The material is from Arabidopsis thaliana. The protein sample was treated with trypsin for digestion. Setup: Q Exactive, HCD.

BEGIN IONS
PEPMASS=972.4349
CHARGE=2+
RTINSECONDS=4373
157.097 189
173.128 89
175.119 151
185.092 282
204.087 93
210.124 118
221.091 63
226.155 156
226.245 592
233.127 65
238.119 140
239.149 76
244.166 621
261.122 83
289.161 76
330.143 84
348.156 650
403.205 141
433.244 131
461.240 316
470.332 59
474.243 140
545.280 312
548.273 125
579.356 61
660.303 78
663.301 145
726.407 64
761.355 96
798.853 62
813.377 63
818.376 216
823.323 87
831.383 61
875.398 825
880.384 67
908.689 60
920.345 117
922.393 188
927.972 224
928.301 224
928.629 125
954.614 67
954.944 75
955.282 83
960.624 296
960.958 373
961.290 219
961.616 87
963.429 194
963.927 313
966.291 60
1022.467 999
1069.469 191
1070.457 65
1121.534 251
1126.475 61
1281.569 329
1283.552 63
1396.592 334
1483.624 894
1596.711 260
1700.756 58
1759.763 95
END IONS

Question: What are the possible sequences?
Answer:
1. SPYLSDC(cam)VFGGTDAANNR (secure, 99%)

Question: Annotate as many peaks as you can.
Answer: 175.119 y1 +R, 289.161 y2 +N, 403.205 y3 +N, 474.243 y4 +A, 545.280 y5 +A, 660.303 y6 +D, 761.355 y7 +T, 818.376 y8 +G, 875.398 y9 +G, 1022.467 y10 +F, 1121.534 y11 +V, 1281.569 y12 +C(cam), 1396.592 y13 +D, 1483.624 y14 +S, 1596.711 y15 +L, 798.853 y15²⁺, 1759.763 y16 +Y, 880.384 y16²⁺, 185.092 b2 +SP, 348.156 b3 +Y, 461.240 b4 +L, 548.273 b5 +S, 663.301 b6 +D, 823.323 b7 +C(cam), 922.393 b8 +V, 1069.469 b9 +F, 330.143 b3-H2O, 157.097 a2, 433.244 a4, 963.429 prec-H2O²⁺, 963.927 prec-NH3²⁺, 233.127 int. PY-CO, 261.122 int. PY

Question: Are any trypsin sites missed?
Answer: None were missed.

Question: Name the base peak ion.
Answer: m/z 1022.467 corresponds to y10, i.e. the last 10 residues (FGGTDAANNR), charge 1+.

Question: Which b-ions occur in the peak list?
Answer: b2, b3, b4, b5, b6, b7, b8 and b9.